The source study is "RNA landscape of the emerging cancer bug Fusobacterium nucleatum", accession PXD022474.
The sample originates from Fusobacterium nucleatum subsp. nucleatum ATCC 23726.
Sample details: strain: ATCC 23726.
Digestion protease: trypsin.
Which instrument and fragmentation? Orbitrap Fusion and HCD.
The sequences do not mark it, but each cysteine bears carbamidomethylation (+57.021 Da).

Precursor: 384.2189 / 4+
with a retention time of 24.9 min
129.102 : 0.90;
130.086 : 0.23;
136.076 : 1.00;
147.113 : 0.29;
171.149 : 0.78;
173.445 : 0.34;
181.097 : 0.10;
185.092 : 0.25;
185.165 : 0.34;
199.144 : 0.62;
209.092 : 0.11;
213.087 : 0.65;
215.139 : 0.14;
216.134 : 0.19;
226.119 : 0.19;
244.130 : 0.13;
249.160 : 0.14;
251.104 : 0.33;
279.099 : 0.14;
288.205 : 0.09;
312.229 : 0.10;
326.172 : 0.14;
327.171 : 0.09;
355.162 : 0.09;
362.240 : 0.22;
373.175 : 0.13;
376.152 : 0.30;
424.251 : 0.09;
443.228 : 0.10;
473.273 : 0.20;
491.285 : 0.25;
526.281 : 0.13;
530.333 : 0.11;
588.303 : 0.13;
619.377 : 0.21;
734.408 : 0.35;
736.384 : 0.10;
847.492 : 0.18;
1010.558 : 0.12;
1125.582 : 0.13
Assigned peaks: y1 +K = 147.113; y3 +SK = 362.240; y4 +E = 491.285; y5 +K = 619.377; y6 +D = 734.408; y7 +L = 847.492; y7^2 = 424.251; y8 +Y = 1010.558; y9 +D = 1125.582; b2 +VV = 199.144; b3 +L = 312.229; y1-18 = 129.102; y1-17 = 130.086; y4-18 = 473.273; a2 = 171.149; int. PD-28 = 185.092; int. PD = 213.087; int. SK = 216.134; int. DK = 244.130; int. DY-28 = 251.104; int. DY = 279.099; int. LPD = 326.172; int. DKE-18 = 355.162; int. DKE = 373.175; int. PDY = 376.152; imm. Y = 136.076
Potential peptides:
1. VVLPDYLDKESKK 99%
Modified residues: none
Chemical formula: C70H116N16O22
Calculated mass: 1532.8450 Da
Intensity explained: 79%
Bond coverage: 10 of 12
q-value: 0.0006
Neutral mass: 1532.846 Da